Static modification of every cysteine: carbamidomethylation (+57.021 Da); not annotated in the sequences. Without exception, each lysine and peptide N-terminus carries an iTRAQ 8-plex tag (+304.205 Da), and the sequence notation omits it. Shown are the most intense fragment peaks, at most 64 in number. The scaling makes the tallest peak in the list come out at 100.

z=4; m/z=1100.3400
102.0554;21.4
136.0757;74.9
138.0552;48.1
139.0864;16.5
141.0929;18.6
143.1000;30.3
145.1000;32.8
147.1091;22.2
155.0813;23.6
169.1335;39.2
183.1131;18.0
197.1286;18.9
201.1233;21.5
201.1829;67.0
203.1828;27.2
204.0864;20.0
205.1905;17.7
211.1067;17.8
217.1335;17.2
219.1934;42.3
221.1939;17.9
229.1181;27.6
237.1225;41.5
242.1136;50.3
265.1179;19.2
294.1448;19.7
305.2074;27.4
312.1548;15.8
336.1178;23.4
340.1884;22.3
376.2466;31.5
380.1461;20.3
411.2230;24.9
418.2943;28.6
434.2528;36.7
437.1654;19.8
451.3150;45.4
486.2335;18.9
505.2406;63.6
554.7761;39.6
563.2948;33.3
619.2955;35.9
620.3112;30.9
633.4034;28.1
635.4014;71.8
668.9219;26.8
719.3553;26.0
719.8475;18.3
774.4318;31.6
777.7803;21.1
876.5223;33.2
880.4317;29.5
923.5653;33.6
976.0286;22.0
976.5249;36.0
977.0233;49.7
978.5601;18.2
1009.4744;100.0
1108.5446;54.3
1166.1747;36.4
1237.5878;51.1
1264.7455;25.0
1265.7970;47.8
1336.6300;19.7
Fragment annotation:
| m/z | ion |
|---|---|
| 102.0554 | imm E |
| 136.0757 | imm Y |
| 242.1136 | internal PGS |
| 336.1178 | internal YDG |
| 380.1461 | internal TYD |
| 411.2230 | internal PLEA |
| 434.2528 | b1 |
| 437.1654 | internal TYDG |
| 451.3150 | y1 |
| 486.2335 | internal PGSPF |
| 563.2948 | b2 |
| 620.3112 | b3 |
| 633.4034 | y6++ |
| 635.4014 | y3 |
| 668.9219 | y7++ |
| 777.7803 | y17+++ |
| 880.4317 | b5 |
| 923.5653 | y12++ |
| 1009.4744 | b6 |
| 1108.5446 | b7 |
| 1166.1747 | y17++ |
| 1237.5878 | b8 |
| 1265.7970 | y6 |
Peptide matches:
1. EEGPYEVEVTYDGVPVPGSPFPLEAVAPTKPSK (confidence 0.90)
PTMs: only the fixed ones
Molecular formula: C181[13C]21H313N44[15N]3O61
Theoretical neutral mass: 4397.3451 Da
Matched intensity: 44%
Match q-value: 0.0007
Protein match: Filamin-A (FLNA, P21333)
Residues: 1037-1069
Species: Homo sapiens

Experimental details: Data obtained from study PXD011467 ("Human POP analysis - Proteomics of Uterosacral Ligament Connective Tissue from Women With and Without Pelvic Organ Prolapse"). The sample was sourced from Homo sapiens. Sample conditions: material: uterosacral ligament connective tissue. The protein sample was treated with trypsin for digestion. Instrument of acquisition: Q Exactive.